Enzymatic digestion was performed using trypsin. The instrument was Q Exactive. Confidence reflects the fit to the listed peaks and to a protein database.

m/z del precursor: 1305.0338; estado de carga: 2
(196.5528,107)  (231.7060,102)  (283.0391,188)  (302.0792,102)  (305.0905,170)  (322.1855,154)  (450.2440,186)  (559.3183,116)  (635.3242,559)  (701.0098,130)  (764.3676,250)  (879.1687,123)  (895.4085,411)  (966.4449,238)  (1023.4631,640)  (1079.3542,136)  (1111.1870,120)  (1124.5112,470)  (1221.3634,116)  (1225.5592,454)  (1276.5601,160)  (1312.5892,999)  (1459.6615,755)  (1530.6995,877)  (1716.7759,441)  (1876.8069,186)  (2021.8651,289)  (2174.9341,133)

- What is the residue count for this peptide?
  It has 23 residues.

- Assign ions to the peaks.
  * 322.1855 = y2 +FR
* 450.2440 = y3 +Q
* 635.3242 = y5 +GQ
* 764.3676 = y6 +E
* 895.4085 = y7 +M
* 966.4449 = y8 +A
* 1023.4631 = y9 +G
* 1124.5112 = y10 +T
* 1225.5592 = y11 +T
* 1312.5892 = y12 +S
* 1459.6615 = y13 +F
* 1530.6995 = y14 +A
* 1716.7759 = y15 +W
* 1876.8069 = y16 +C(+57.02)
* 1079.3542 = b9
* 305.0905 = int. C(+57.02)GS

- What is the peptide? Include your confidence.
  DQGQC(+57.02)GSC(+57.02)WAFSTTGAMEGQQFR
Probability: 0.99

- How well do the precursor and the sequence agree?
  The deviation from the calculated m/z of 1305.0337 is 0.0 ppm.